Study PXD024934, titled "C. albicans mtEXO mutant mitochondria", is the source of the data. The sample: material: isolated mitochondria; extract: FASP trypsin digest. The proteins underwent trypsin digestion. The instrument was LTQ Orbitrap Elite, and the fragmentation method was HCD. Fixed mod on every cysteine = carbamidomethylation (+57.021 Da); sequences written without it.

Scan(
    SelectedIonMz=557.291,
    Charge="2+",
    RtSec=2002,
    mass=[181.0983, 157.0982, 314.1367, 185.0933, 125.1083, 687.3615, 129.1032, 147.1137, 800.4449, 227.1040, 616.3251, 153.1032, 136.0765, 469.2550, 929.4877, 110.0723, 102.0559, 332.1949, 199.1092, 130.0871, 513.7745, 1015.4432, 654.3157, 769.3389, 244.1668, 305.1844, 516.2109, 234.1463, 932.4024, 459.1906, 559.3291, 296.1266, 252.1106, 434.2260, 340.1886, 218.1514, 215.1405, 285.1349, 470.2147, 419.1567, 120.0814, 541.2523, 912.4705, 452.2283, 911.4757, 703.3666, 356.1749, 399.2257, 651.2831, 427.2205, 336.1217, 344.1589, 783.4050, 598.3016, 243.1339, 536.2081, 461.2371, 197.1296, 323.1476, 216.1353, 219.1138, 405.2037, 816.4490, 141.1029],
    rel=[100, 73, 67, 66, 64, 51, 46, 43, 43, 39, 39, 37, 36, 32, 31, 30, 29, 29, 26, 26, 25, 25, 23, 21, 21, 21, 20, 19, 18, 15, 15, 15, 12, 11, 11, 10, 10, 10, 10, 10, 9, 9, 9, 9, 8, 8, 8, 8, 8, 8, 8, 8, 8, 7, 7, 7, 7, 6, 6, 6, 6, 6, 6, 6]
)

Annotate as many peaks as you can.
102.06: Imm-E | 110.07: Imm-H | 120.08: Imm-F | 129.10: y1-H2O | 130.09: y1-NH3 | 147.11: y1 | 157.10: a2 | 185.09: b2 | 199.11: int. PE-CO | 215.14: int. EL-CO | 218.15: y2 | 219.11: int. AF | 227.10: int. PE | 243.13: int. EL | 252.11: int. HN | 285.13: int. FH | 296.13: b3-H2O | 314.14: b3 | 323.15: int. HNA | 332.19: y3 | 340.19: int. PEL | 356.17: int. AFH | 399.23: a4 | 427.22: b4 | 452.23: y4-NH3 | 469.26: y4 | 470.21: int. AFHN | 513.77: y9 2+ | 616.33: y5 | 687.36: y6 | 800.44: y7 | 911.48: y8-H2O | 912.47: y8-NH3 | 929.49: y8

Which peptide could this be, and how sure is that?
SPELAFHNAK (0.99)

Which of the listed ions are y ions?
y1, y2, y3, y4, y5, y6, y7, y8 and y9.